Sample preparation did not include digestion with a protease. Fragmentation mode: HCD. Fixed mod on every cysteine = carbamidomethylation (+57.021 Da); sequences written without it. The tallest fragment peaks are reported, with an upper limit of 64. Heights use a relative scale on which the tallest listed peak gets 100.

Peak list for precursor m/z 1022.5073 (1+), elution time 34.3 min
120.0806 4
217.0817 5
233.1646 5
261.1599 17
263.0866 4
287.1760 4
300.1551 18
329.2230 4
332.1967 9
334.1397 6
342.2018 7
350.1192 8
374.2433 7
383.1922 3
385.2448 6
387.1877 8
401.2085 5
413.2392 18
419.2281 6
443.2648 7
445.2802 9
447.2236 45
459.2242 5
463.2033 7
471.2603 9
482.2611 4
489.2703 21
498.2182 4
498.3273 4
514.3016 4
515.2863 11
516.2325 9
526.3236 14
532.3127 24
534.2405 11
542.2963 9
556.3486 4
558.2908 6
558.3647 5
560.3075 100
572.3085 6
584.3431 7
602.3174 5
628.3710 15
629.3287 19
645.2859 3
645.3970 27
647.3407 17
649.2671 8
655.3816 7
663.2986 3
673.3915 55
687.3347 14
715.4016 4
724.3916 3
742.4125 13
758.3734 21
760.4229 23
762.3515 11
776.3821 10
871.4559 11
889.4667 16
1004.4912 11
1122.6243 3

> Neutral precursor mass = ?
Computed: 1021.500 Da. Method: (m/z − 1.00728) × 1.

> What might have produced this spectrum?
  FLLDALSED (prob. 99%)

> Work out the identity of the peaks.
120.0806	immonium F
217.0817	int SE
233.1646	a2
261.1599	b2
263.0866	y2
300.1551	int LDA
342.2018	int LLD
350.1192	y3
374.2433	b3
387.1877	int DALS
401.2085	int ALSE
413.2392	int LLDA
463.2033	y4
471.2603	b4-H2O
489.2703	b4
516.2325	y5-H2O
532.3127	a5
534.2405	y5
542.2963	b5-H2O
560.3075	b5
645.3970	a6
649.2671	y6
655.3816	b6-H2O
673.3915	b6
742.4125	b7-H2O
760.4229	b7
762.3515	y7
871.4559	b8-H2O
889.4667	b8
1004.4912	prec-H2O

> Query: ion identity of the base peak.
That peak, m/z 560.3075, is b5: the first 5 residues (FLLDA), charge 1+.

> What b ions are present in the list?
b2, b3, b4, b5, b6, b7 and b8.

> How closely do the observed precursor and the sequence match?
The m/z calculates to 1022.5041, so the error is +3.2 ppm.